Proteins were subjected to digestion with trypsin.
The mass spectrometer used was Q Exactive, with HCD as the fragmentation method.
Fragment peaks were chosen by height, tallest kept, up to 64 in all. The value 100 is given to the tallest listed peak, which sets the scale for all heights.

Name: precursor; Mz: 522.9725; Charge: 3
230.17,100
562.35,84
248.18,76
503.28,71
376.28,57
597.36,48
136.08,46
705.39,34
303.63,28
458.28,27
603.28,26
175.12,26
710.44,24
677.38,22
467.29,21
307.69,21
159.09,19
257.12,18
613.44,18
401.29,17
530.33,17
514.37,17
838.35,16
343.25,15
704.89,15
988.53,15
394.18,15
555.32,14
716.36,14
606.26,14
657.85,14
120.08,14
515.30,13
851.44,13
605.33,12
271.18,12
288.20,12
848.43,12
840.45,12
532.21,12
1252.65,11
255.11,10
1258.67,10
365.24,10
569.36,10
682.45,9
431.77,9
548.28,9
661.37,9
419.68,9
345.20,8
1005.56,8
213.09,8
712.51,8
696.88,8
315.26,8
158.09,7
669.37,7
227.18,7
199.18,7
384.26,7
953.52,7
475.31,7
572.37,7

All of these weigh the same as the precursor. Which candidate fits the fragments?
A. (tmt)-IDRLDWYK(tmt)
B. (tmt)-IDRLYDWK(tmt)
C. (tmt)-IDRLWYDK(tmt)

It is B, (tmt)-IDRLYDWK(tmt). b and y ions matched to peaks: 7 for A, 11 for B and 7 for C.

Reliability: confident
Interpreted peaks: 136.08 Imm-Y; 159.09 Imm-W; 230.17 whole tag; 307.69 b3++; 315.26 a1+; 343.25 b1+; 376.28 y1+; 458.28 b2+; 503.28 b6++; 548.28 internal DRLY; 555.32 y6++; 562.35 y2+; 597.36 b3-NH3+; 677.38 y3+; 710.44 b4-NH3+; 840.45 y4+; 953.52 y5+; 988.53 b6-NH3+; 1005.56 b6+